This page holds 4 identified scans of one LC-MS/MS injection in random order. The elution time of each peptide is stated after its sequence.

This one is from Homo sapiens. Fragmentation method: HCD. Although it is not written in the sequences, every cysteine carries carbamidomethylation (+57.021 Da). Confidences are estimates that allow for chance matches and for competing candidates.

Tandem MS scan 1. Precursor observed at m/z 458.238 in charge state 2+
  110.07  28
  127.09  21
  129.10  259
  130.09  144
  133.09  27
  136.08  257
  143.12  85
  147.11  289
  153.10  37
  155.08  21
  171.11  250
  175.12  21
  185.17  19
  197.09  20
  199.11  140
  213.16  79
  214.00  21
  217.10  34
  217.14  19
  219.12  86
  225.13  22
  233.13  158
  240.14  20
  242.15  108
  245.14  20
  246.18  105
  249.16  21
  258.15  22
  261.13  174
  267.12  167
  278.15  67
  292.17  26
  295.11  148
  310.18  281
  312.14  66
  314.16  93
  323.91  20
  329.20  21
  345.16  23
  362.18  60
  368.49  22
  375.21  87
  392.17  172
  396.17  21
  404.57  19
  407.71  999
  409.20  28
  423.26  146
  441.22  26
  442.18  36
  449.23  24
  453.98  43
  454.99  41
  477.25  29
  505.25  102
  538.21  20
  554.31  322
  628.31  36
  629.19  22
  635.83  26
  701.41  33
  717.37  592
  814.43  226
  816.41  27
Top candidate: TPYMLYK, almost certain
Matched peaks:
ion	m/z
y1	147.11
y2	310.18
y3	423.26
y4	554.31
y5	717.37
y6	814.43
y6^2	407.71
b2	199.11
b3	362.18
y1-18	129.10
y1-17	130.09
y2-18	292.17
a2	171.11
prec-18^2	449.23
internal ML-28	217.14
internal PY-28	233.13
internal ML	245.14
internal PY	261.13
internal YM-28	267.12
internal YM	295.11
internal PYM	392.17
internal PYML	505.25
Y immonium	136.08
Eluted at 35.6 min

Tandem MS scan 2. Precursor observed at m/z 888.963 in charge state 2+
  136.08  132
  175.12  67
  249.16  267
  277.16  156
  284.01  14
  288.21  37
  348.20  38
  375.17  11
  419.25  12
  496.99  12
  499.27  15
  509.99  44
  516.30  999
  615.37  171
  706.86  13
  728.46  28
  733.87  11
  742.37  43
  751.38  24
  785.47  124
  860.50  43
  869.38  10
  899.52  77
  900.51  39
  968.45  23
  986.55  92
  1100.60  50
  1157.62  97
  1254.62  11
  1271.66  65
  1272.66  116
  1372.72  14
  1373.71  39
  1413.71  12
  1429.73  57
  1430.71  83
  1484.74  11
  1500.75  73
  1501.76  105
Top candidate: YIAGTNGNSNGLVPMLR, almost certain
Matched peaks:
ion	m/z
y1	175.12
y2	288.21
y3	419.25
y4	516.30
y5	615.37
y6	728.46
y7	785.47
y8	899.52
y9	986.55
y10	1100.60
y11	1157.62
y12	1271.66
y13	1372.72
y14	1429.73
y15	1500.75
b2	277.16
b3	348.20
y4-17	499.27
y12-17	1254.62
y14-17^2	706.86
y15-17^2	742.37
a2	249.16
Y immonium	136.08
y15 isotope	1501.76
Eluted at 47.9 min

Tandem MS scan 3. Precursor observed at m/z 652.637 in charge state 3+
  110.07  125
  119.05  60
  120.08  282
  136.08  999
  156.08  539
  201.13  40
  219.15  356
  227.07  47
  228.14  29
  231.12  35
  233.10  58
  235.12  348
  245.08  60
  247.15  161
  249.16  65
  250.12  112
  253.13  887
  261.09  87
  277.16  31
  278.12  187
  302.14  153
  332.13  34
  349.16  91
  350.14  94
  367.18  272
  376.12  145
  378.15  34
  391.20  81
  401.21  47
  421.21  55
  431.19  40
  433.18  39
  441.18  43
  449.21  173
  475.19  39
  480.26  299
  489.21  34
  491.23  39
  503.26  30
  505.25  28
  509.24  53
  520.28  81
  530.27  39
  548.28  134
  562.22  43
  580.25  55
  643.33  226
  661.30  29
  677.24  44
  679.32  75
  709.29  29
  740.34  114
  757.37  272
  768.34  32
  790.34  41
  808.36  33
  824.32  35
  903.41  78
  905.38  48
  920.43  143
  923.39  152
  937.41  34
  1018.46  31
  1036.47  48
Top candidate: VFSDVMEDLYNYINPH, almost certain
Matched peaks:
ion	m/z
y1	156.08
y2	253.13
y3	367.18
y4	480.26
y5	643.33
y6	757.37
y7	920.43
b2	247.15
b4	449.21
b5	548.28
b6	679.32
b7	808.36
b8	923.39
b9	1036.47
y2-18	235.12
y3-18	349.16
y6-17	740.34
y7-17	903.41
b4-18	431.19
b5-18	530.27
b8-18	905.38
b9-18	1018.46
a2	219.15
a4	421.21
a5	520.28
internal ED-18	227.07
internal IN	228.14
internal VM	231.12
internal ED	245.08
internal LY-28	249.16
internal YN-28	250.12
internal ME	261.09
internal LY	277.16
internal YN	278.12
internal SDV	302.14
internal FSD-18	332.13
internal FSD	350.14
internal MED	376.12
internal LYN	391.20
internal SDVM	433.18
internal YNY	441.18
internal MEDL	489.21
internal NYIN	505.25
H immonium	110.07
F immonium	120.08
Y immonium	136.08
Eluted at 58.8 min

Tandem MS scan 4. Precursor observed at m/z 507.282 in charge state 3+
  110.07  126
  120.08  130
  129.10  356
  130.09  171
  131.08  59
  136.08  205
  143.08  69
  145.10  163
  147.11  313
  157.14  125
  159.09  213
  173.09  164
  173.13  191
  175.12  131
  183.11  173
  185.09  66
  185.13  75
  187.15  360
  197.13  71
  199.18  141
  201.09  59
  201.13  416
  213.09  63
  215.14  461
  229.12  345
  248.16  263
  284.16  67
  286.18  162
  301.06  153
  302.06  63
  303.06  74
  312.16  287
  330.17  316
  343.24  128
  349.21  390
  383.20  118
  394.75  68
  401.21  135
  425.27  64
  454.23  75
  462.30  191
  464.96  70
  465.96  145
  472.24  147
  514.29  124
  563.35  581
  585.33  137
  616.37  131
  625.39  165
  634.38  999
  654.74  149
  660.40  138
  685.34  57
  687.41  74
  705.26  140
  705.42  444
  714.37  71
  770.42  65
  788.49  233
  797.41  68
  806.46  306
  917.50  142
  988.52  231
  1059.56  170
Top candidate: LDTLAAETAATLTTK, almost certain
Matched peaks:
ion	m/z
y1	147.11
y2	248.16
y3	349.21
y4	462.30
y5	563.35
y6	634.38
y7	705.42
y8	806.46
b2	229.12
b3	330.17
b5	514.29
b6	585.33
b7	714.37
y1-18	129.10
y1-17	130.09
y6-18	616.37
y7-18	687.41
y9-18	917.50
b3-18	312.16
b8-18	797.41
a2	201.13
internal AA	143.08
internal TA-28	145.10
internal LA-28	157.14
internal TA	173.09
internal LA	185.13
internal TL-28	187.15
internal TL-18	197.13
internal AE	201.09
internal TL	215.14
internal TLA	286.18
internal DTLA	401.21
Eluted at 45.3 min